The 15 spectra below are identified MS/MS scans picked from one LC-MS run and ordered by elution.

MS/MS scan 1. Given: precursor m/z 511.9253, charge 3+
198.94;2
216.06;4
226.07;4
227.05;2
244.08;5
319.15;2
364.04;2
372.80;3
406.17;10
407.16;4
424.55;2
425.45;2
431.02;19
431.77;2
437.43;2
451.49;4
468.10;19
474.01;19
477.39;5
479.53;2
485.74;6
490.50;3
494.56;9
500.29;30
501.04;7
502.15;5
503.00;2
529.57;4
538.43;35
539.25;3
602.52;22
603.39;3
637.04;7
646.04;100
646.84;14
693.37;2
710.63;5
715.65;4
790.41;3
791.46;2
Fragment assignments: 216.06 -> a2, 226.07 -> b2-18, 372.80 -> b6^2, 406.17 -> y4, 407.16 -> y4 13C, 431.02 -> y12^3, 468.10 -> y13-18^3, 474.01 -> y9^2 or y13^3, 538.43 -> y10^2, 602.52 -> y11^2, 646.04 -> y12^2, 693.37 -> y7, 710.63 -> y13^2, 790.41 -> y8, 791.46 -> y8 13C
Top hit: NESKERPSSISGSR (0.99)

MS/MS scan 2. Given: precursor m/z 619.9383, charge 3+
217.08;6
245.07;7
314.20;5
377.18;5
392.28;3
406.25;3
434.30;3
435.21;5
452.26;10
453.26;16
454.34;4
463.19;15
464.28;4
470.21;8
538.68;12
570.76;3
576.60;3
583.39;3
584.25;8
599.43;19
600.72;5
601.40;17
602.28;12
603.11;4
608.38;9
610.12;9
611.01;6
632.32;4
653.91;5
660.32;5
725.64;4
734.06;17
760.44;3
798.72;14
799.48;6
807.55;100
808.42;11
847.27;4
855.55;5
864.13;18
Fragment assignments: 217.08 -> a2, 245.07 -> b2, 392.28 -> b3, 538.68 -> y14^3, 632.32 -> y6, 653.91 -> y12^2, 734.06 -> y13^2, 760.44 -> y7, 807.55 -> y14^2, 864.13 -> y15^2
Top hit: MLFC[+57.0215]KNC[+57.0215]GSQNNEGAK (0.99)

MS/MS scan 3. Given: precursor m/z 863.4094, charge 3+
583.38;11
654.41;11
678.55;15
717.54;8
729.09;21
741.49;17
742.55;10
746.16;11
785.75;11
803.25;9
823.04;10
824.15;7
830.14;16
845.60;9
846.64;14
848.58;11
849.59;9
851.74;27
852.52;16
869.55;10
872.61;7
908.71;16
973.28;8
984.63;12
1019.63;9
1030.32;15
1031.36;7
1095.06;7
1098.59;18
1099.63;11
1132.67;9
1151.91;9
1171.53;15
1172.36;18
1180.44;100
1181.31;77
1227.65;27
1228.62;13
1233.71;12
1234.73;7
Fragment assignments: 583.38 -> y5, 654.41 -> y6, 678.55 -> y12^2, 729.09 -> y13^2, 741.49 -> y7, 742.55 -> y7 13C, 746.16 -> b13^2, 785.75 -> y14^2, 803.25 -> b14^2, 830.14 -> y22^3, 869.55 -> y8, 872.61 -> b8, 908.71 -> y16^2, 973.28 -> y17^2, 984.63 -> y9, 1019.63 -> b9, 1030.32 -> y18^2, 1098.59 -> y10, 1099.63 -> y10 13C, 1132.67 -> b10, 1151.91 -> y20^2, 1172.36 -> b21^2, 1180.44 -> y21^2, 1227.65 -> y11, 1228.62 -> y11 13C, 1233.71 -> b11, 1234.73 -> b11 13C
Top hit: TKGNENEVFLTKENDQSASYSAR (0.99)

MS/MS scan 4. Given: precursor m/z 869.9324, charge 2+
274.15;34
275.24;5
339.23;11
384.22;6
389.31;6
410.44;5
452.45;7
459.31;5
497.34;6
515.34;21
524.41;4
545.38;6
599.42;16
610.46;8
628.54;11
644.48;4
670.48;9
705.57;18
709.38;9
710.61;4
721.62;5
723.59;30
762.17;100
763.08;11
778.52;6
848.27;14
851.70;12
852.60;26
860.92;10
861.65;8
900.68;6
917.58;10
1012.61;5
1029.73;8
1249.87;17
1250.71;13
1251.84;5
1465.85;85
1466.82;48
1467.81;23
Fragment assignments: 274.15 -> y2, 459.31 -> y8^2, 545.38 -> y4, 709.38 -> y12-18^2, 762.17 -> y13^2, 860.92 -> parent-18^2, 900.68 -> y8-17, 917.58 -> y8, 1029.73 -> y9-17, 1465.85 -> b13, 1466.82 -> b13 13C
Top hit: TDSLYIEGVSERDVR (0.90)

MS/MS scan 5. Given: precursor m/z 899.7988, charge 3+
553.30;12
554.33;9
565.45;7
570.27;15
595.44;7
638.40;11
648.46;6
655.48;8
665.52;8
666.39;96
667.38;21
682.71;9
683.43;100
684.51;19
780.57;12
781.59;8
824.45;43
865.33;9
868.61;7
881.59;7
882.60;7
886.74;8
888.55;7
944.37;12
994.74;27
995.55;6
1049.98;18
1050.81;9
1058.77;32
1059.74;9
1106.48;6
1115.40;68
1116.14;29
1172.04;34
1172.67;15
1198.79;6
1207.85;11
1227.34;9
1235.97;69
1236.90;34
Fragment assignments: 824.45 -> y23^3, 886.74 -> y16^2, 944.37 -> y17^2, 994.74 -> y18^2, 1058.77 -> y19^2, 1115.40 -> y20^2, 1172.04 -> y21^2, 1235.97 -> y23^2
Top hit: NIGAILQTDQAEADKNIAQAKAEER (0.90)

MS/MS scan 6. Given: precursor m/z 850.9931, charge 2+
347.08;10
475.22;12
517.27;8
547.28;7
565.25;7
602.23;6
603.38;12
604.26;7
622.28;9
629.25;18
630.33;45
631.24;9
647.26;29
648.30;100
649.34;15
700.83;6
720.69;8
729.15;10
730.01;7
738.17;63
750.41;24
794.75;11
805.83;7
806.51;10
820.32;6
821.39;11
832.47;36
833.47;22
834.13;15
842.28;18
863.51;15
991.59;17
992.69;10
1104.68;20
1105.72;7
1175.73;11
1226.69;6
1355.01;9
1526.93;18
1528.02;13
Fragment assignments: 347.08 -> y3, 475.22 -> y4, 603.38 -> y5, 729.15 -> y13-18^2, 738.17 -> y13^2, 750.41 -> y6, 794.75 -> y14^2, 821.39 -> b8-17, 842.28 -> parent-18^2, 863.51 -> y7, 991.59 -> y8, 992.69 -> y8 13C, 1104.68 -> y9, 1105.72 -> y9 13C, 1175.73 -> y10, 1226.69 -> b11, 1526.93 -> b14, 1528.02 -> b14 13C
Top hit: LIGQNALQLFKKGDR (0.99)

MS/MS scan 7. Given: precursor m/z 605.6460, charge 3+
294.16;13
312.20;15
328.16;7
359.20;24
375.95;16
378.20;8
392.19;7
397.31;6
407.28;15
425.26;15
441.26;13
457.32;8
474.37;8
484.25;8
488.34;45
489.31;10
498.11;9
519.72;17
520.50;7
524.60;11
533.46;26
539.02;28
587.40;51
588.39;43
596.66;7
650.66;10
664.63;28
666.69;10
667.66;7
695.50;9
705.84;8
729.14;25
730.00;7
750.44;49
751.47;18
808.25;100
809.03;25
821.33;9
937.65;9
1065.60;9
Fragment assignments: 294.16 -> y5^2, 359.20 -> y3, 375.95 -> y6^2, 484.25 -> b5, 488.34 -> y4, 489.31 -> y4 13C, 498.11 -> b9^2, 533.46 -> b10^2, 539.02 -> y14^3, 587.40 -> y5, 664.63 -> b12^2, 666.69 -> y11^2, 729.14 -> b13^2, 750.44 -> y6, 751.47 -> y6 13C, 808.25 -> y14^2, 821.33 -> y7 or b15^2, 1065.60 -> b10
Top hit: SIGPEPWKVAYVEPSR (0.99)

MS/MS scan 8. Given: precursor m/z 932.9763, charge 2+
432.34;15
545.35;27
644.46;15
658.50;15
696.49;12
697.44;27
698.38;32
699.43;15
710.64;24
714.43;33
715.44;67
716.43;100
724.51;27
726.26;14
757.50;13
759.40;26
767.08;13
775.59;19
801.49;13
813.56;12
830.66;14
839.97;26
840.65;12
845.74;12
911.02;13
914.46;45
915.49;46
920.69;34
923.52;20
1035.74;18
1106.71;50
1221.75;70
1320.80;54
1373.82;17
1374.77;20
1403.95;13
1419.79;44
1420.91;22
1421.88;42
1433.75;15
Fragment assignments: 432.34 -> y4, 545.35 -> b5 or y5, 644.46 -> b6, 658.50 -> y6, 757.50 -> y7, 759.40 -> b7, 775.59 -> y14^2, 839.97 -> y15^2, 920.69 -> y8, 1035.74 -> y9, 1106.71 -> y10, 1221.75 -> y11, 1320.80 -> y12, 1421.88 -> y13, 1433.75 -> b13
Top hit: GEEKTVDADYVLITVGR (0.99)

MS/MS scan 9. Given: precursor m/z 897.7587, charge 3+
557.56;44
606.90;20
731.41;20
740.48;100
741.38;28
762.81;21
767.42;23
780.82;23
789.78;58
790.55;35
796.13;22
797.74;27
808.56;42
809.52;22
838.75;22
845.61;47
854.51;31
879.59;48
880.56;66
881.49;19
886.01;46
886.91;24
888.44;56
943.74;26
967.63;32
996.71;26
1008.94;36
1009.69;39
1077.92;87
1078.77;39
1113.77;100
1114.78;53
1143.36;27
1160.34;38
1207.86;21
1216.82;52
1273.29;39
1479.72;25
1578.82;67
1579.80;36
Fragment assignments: 557.56 -> y10^2, 606.90 -> y11^2, 731.41 -> b12-18^2, 740.48 -> b12^2, 762.81 -> y19^3, 780.82 -> b13-18^2, 789.78 -> b13^2, 796.13 -> y20^3, 838.75 -> b14^2, 886.01 -> y15^2, 888.44 -> y8, 943.74 -> y16^2, 1008.94 -> y17^2, 1077.92 -> y18^2, 1113.77 -> y10, 1114.78 -> y10 13C, 1143.36 -> y19^2, 1160.34 -> b20^2, 1207.86 -> b21-18^2, 1216.82 -> b21^2, 1273.29 -> b22^2, 1479.72 -> b12, 1578.82 -> b13, 1579.80 -> b13 13C
Top hit: GTFTMHMDHYEEVPKSVAEEIIK (0.99)

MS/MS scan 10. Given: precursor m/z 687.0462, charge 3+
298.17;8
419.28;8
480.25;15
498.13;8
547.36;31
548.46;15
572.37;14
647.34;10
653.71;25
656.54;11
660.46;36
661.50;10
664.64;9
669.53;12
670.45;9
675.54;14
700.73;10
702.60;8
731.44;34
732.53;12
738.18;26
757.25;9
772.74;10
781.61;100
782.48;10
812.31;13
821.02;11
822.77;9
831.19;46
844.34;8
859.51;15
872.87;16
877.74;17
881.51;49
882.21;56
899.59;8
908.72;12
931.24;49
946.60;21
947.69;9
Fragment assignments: 298.17 -> b3, 419.28 -> y3, 480.25 -> b5-18, 547.36 -> y4, 548.46 -> y4 13C, 653.71 -> y18^3, 660.46 -> y5, 661.50 -> y5 13C, 700.73 -> b14^2, 702.60 -> y12^2, 731.44 -> y6, 732.53 -> y6 13C, 738.18 -> y13^2, 757.25 -> b15^2, 781.61 -> y14^2, 821.02 -> b16^2, 831.19 -> y15^2, 859.51 -> y7, 877.74 -> b17^2, 881.51 -> y16^2, 899.59 -> b9, 931.24 -> y17^2, 946.60 -> y8, 947.69 -> y8 13C
Top hit: TPVTVSADKTLSQAIQLMR (0.99)

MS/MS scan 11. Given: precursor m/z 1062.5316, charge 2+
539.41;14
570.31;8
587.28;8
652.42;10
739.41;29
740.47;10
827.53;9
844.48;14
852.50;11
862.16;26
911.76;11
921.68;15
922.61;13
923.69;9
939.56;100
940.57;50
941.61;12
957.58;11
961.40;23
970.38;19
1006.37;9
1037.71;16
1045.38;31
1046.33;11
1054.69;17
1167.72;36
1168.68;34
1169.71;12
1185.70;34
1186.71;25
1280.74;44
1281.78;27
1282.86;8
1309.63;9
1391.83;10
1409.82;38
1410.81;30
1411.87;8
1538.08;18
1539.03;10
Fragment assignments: 539.41 -> y4, 570.31 -> b6-17, 587.28 -> b6, 652.42 -> y5, 739.41 -> y6, 740.47 -> y6 13C, 827.53 -> b8-17, 844.48 -> b8, 852.50 -> y7, 862.16 -> y15^2, 921.68 -> y8-18, 939.56 -> y8, 940.57 -> y8 13C, 957.58 -> b9, 970.38 -> y17^2, 1054.69 -> y9, 1167.72 -> y10, 1185.70 -> b11, 1186.71 -> b11 13C, 1280.74 -> y11, 1281.78 -> y11 13C, 1391.83 -> y12-18, 1409.82 -> y12, 1410.81 -> y12 13C
Top hit: NATDNAKELIDSLSLSYNR (0.99)

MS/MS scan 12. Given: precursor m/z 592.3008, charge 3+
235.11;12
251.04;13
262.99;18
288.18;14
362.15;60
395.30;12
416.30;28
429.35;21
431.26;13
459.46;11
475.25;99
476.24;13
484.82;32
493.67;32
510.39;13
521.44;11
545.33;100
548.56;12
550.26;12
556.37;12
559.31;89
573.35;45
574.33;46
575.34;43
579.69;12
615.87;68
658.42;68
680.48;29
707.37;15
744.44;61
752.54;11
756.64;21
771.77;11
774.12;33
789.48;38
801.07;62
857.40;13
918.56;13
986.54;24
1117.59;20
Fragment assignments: 288.18 -> b2 or y2, 395.30 -> y6^2, 416.30 -> y3, 429.35 -> b7^2, 484.82 -> b8-18^2, 493.67 -> b8^2, 510.39 -> y8^2, 545.33 -> y4, 550.26 -> b9-18^2, 559.31 -> b9^2, 615.87 -> b10^2, 658.42 -> y5, 680.48 -> b11^2, 744.44 -> y12^2 or b12^2, 789.48 -> y6, 801.07 -> b13^2, 857.40 -> b7, 918.56 -> y7, 986.54 -> b8, 1117.59 -> b9
Top hit: MRPEEITEMIEQLR (0.99)

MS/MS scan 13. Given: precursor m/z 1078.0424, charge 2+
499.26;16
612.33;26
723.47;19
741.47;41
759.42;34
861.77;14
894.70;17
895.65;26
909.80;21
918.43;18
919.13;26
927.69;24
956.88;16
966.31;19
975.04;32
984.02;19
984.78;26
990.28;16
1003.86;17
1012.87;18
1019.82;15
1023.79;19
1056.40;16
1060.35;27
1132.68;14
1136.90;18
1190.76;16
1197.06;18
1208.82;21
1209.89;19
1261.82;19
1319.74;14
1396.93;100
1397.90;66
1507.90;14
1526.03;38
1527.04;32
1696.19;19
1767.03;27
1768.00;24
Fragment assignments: 499.26 -> b6-18, 612.33 -> b7-18, 741.47 -> b8-18, 759.42 -> b8, 894.70 -> y8, 927.69 -> b17^2, 956.88 -> y17^2, 1012.87 -> b19^2, 1023.79 -> y9, 1132.68 -> b11, 1136.90 -> y10, 1261.82 -> b12, 1396.93 -> y12, 1397.90 -> y12 13C, 1507.90 -> y13-18, 1526.03 -> y13, 1527.04 -> y13 13C, 1696.19 -> y15, 1767.03 -> b16, 1768.00 -> b16 13C
Top hit: EGGSEGIEPYLETKYLSIGL (0.99)

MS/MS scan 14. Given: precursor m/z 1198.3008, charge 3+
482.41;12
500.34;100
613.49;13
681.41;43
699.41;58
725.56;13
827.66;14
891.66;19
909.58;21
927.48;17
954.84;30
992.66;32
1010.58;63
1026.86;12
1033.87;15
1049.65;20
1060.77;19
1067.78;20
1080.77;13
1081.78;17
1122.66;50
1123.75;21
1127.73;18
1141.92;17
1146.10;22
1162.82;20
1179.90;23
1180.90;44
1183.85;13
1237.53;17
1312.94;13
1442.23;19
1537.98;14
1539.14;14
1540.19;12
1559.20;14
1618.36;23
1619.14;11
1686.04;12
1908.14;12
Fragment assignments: 725.56 -> y7, 909.58 -> a9, 954.84 -> y18^2, 1010.58 -> y19^2, 1049.65 -> b10-17, 1537.98 -> y14, 1539.14 -> y14 13C, 1559.20 -> b29-18^2, 1686.04 -> b15, 1908.14 -> y18
Top hit: GVISKILPEEDMPYLPDGTPIDIM[+15.9949]LNPLGVPSR (0.90)

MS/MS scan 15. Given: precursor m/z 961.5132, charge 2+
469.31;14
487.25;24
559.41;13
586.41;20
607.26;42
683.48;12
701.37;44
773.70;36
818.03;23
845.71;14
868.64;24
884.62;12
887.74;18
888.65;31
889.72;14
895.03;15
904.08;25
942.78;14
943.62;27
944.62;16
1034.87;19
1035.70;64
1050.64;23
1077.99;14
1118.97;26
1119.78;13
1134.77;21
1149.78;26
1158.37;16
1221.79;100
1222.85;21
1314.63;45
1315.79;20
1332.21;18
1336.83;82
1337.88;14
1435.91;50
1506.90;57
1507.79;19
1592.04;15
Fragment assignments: 469.31 -> b5-18, 487.25 -> b5, 559.41 -> y5, 586.41 -> b6, 683.48 -> b7-18, 701.37 -> b7, 773.70 -> y7, 818.03 -> y15^2, 868.64 -> y16^2, 888.65 -> y8, 889.72 -> y8 13C, 904.08 -> y17^2, 1035.70 -> y9, 1134.77 -> y10, 1149.78 -> b11, 1221.79 -> y11, 1222.85 -> y11 13C, 1336.83 -> y12, 1337.88 -> y12 13C, 1435.91 -> y13, 1506.90 -> y14, 1507.79 -> y14 13C, 1592.04 -> b15
Top hit: DATKAVDSVFDTILDALK (0.99)

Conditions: Sampled organism(s): Bacillus subtilis subsp. subtilis str. 168. It compares small protein enrichment on small-pore solid phase material, alternative proteases to trypsin (Lys-C, Arg-C, chymotrypsin) and a proteogenomic search database, and applies the protocol to cells grown under 14 conditions. Sample conditions: strain: 168 trp+; material: cells (intracellular proteins); extract: Arg-C digest; method: LTQ Orbitrap Elite, CID. Peptides were produced with trypsin as the protease. Peptides were fragmented with CID. Fragment tolerance: 0.5 m/z.